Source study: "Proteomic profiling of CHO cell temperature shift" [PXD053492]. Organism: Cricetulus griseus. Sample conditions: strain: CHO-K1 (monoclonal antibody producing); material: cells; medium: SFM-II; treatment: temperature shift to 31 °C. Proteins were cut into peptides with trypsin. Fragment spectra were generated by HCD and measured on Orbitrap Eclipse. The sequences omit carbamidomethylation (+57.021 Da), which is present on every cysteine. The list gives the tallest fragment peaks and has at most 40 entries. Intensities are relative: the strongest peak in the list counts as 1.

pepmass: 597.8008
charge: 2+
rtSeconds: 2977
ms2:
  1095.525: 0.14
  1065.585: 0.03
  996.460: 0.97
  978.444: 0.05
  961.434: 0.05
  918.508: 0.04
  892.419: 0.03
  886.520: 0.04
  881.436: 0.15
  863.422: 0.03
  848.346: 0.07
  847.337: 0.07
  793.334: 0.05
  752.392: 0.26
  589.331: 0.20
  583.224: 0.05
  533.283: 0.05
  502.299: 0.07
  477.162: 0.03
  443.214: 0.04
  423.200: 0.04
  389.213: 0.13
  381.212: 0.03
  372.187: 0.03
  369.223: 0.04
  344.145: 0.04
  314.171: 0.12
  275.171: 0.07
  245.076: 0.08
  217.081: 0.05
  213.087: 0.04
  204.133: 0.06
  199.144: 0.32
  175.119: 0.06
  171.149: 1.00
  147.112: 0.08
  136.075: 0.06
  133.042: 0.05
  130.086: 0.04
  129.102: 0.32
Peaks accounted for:
| m/z | ion |
|---|---|
| 147.112 | y1 |
| 204.133 | y2 |
| 275.171 | y3 |
| 389.213 | y4 |
| 502.299 | y5 |
| 589.331 | y6 |
| 752.392 | y7 |
| 881.436 | y8 |
| 996.460 | y9 |
| 1095.525 | y10 |
| 199.144 | b2 |
| 314.171 | b3 |
| 443.214 | b4 |
| 129.102 | y1-H2O |
| 130.086 | y1-NH3 |
| 372.187 | y4-NH3 |
| 863.422 | y8-H2O |
| 978.444 | y9-H2O |
| 171.149 | a2 |
| 217.081 | int DE-CO |
| 245.076 | int DE |
| 344.145 | int VDE |
| 136.075 | imm. Y |
Suggested sequence: VVDEYSLNAGK - 99%
Modified residues: none
Molecular formula: C52H83N13O19
Monoisotopic mass: 1193.5928 Da
Mass error: -4.8 ppm
Matched intensity: 85%
Backbone bonds with an ion: 10 of 10
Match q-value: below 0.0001
Measured neutral mass: 1193.587 Da